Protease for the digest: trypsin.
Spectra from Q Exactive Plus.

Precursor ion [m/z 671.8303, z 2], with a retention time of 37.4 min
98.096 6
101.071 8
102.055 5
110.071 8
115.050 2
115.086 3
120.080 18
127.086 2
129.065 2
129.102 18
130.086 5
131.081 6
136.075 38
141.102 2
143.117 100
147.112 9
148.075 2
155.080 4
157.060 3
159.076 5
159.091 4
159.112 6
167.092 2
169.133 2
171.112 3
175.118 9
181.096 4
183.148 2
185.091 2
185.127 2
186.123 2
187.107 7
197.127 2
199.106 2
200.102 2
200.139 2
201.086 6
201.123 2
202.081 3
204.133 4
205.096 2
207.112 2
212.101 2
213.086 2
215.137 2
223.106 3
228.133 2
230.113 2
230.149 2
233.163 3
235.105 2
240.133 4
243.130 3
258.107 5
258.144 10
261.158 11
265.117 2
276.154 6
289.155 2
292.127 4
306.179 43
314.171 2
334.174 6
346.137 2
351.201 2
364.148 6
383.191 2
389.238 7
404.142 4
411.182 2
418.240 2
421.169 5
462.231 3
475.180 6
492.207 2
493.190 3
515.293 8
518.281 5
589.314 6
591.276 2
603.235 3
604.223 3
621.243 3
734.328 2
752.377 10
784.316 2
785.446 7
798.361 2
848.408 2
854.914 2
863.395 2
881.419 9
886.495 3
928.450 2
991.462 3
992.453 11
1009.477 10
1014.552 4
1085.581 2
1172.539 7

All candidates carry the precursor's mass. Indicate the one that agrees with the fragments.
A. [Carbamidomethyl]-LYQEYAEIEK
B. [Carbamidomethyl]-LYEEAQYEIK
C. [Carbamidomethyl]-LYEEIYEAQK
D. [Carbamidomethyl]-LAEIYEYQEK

Option A.

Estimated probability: 90%
Fragment ions: a1 at 143.117; a2 at 306.179; immonium Y at 136.075; y1-H2O at 129.102; y8-NH3 at 992.453; y2-H2O at 258.144; y8 at 1009.477; y6 at 752.377; y1 at 147.112; y7 at 881.419; immonium Q at 101.071; y3 at 389.238; y9 at 1172.539; internal AE at 201.086; y2 at 276.154; b2 at 334.174; y5 at 589.314; internal EYA at 364.148; immonium E at 102.055; y1-NH3 at 130.086; internal QE at 258.107; internal YQE at 421.169; y4 at 518.281; internal YQ at 292.127; internal EYAE at 493.190; y8-H2O at 991.462; b1 at 171.112; b3 at 462.231; internal EI at 243.130; internal YA at 235.105; internal YA-CO at 207.112; internal EYA-H2O at 346.137; internal EI-CO at 215.137; internal QEYA at 492.207; internal QE-CO at 230.113; internal AEI at 314.171; b4 at 591.276